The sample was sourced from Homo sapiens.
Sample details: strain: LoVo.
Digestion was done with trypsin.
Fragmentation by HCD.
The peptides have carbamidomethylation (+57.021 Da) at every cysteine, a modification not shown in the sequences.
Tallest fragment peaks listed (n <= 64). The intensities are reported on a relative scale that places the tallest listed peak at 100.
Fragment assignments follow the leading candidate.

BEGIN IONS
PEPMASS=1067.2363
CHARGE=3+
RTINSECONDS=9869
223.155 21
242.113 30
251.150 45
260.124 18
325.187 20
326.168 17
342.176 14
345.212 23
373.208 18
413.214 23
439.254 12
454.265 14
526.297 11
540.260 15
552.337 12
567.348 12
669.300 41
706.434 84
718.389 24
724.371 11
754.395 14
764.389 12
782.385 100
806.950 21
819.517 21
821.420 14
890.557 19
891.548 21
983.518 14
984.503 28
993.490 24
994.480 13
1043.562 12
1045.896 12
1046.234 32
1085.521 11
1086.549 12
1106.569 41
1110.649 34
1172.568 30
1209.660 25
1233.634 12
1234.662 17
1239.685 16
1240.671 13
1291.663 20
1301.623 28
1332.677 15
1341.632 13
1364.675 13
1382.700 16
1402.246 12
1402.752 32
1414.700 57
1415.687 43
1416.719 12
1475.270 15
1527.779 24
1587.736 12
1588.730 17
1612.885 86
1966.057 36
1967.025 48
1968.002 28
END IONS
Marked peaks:
413.214 y(3)
526.297 y(4)
821.420 y(7)
984.503 y(8)
1085.521 y(9)
1172.568 y(10)
1301.623 y(11)
1414.700 y(12)
1527.779 y(13)
764.389 y(13)++
1966.057 y(17)
983.518 y(17)++
1209.660 y(21)++
1475.270 y(26)++
251.150 b(2)
540.260 b(5)
669.300 b(6)
782.385 b(7)
993.490 b(9)
1106.569 b(10)
1234.662 b(11)
718.389 b(7)-CH4SO
223.155 a(2)
754.395 a(7)
1045.896 precursor-CH4SO+++
325.187 internal IPN
326.168 internal PDI
439.254 internal PDIL
454.265 internal IKPD
552.337 internal PDILI
1046.234 precursor-CH4SO+++ isotope
Rank 1: HLM[Oxidation]AAEIPNIKPDILIIESTYGTHIHEK, probability 99%
Molecular formula: C144H231N37O43S | Error: +3.9 ppm | Explained intensity: 51% | Bond coverage: 16 of 27 | Source protein: Cleavage and polyadenylation specificity factor subunit 3 (CPSF3, Q9UKF6) | Protein's organism: Homo sapiens | Precursor neutral mass: 3198.687 Da | Residues whose order the peaks leave open: H1-L2, M3-A5, P8-N9, P12-L15, G22-H24, H26-K28